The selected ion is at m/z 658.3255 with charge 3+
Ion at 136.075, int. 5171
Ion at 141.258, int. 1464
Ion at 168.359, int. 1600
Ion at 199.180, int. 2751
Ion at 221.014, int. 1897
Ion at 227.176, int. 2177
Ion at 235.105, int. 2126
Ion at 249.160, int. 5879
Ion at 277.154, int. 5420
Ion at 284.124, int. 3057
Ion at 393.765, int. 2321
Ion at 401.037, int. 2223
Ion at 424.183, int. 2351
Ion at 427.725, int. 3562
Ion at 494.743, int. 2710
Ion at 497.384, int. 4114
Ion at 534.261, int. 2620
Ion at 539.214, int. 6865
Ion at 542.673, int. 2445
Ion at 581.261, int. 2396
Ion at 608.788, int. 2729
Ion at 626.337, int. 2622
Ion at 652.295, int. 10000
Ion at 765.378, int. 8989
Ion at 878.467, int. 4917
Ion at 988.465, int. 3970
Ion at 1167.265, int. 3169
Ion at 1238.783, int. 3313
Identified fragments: {"immonium Y": 136.075, "internal LL-28": 199.180, "internal LL": 227.176, "internal YA": 235.105, "a2": 249.160, "b2": 277.154, "internal PAD": 284.124, "y3": 424.183, "y4": 539.214, "y5": 652.295, "y6": 765.378, "y7": 878.467}
Plausible peptides:
#1 LYAYEPADTALLLDNM(diox)K | 0.40

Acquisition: The sample comes from Homo sapiens. Experimental condition: material: cell line lysate, R-catcher-enriched proteins; treatment: R-catcher pull-down (N-terminal arginylation binder); extract: whole-protein tryptic digest, high-pH RPLC fractionated; fraction: high-pH fraction 08. Proteins were digested with trypsin. The measurements used Q Exactive as the mass spectrometer and HCD for fragmentation.